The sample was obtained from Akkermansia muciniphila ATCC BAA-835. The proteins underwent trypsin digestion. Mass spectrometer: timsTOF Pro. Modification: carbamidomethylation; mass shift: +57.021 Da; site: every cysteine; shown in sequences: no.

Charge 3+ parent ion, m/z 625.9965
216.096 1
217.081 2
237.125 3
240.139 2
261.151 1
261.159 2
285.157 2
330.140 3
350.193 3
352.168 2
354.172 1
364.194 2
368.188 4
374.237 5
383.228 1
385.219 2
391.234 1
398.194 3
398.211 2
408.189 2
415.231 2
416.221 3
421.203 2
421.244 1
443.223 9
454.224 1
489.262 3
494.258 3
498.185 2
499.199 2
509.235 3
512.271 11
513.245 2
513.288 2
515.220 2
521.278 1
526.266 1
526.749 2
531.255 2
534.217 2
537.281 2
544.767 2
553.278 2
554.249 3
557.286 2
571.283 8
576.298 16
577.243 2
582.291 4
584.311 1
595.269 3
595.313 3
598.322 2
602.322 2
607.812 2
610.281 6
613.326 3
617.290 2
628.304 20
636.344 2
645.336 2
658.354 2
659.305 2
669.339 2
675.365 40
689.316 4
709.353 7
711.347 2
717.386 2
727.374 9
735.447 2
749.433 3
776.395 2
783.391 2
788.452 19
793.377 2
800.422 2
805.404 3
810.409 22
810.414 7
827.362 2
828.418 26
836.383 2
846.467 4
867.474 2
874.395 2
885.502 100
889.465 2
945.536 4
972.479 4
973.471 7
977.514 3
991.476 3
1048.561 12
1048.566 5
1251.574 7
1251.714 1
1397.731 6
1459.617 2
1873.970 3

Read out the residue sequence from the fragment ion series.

Charge 3+ and m/z 625.9965 put the neutral mass of the precursor at 1874.968 Da.

Stepping through the y ions from the C-terminus, beginning from water plus a proton (19.018):
y2 261.159: +242.141 = tentatively E + L/I, or K + N, order unknown
y3 374.237: +113.078 = L/I
y4 489.262: +115.025 = D
y5 576.298: +87.036 = S
y6 675.365: +99.067 = V
y7 788.452: +113.087 = L/I
y8 885.502: +97.050 = P
y9 1048.566: +163.064 = Y
Intact peptide (MH+) less the final y ion: 827.41 = a gap that this step does not resolve

b series, N-terminal end first, starting from the mass of a proton (1.007):
b2 216.096: +215.089 = tentatively N + T, or Q + S, order unknown
b(n) 330.140: +114.044 = possibly N, or G + G
b(n) 443.223: +113.083 = L/I
b(n) 571.283: +128.060 = Q
b(n) 628.304: +57.021 = G
b(n) 727.374: +99.070 = V
b(n) 828.418: +101.044 = T
b(n) 991.476: +163.058 = Y

The steps fix [215.089][114.044]LQGVTYPLVSDL[242.141], where a mass stands for residues that they leave open. L is written for L/I.

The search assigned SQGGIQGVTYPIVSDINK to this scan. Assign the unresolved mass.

- SQ: calculated 215.091, observed 215.089
- GG: calculated 114.043, observed 114.044
- NK: calculated 242.138, observed 242.141
Peptide mass: 1874.974 Da (calculated).

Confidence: confident
Explained peaks: 216.096 [b2], 261.159 [y2], 285.157 [internal QGV], 330.140 [b4], 374.237 [y3], 415.231 [a5], 443.223 [b5], 489.262 [y4], 512.271 [internal PIVSD], 553.278 [b6-H2O], 554.249 [b6-NH3], 571.283 [b6], 576.298 [y5], 628.304 [b7], 675.365 [y6], 709.353 [b8-H2O], 717.386 [y13^2], 727.374 [b8], 788.452 [y7], 800.422 [a9], 810.409 [b9-H2O], 828.418 [b9], 885.502 [y8], 973.471 [b10-H2O], 991.476 [b10], 1048.566 [y9]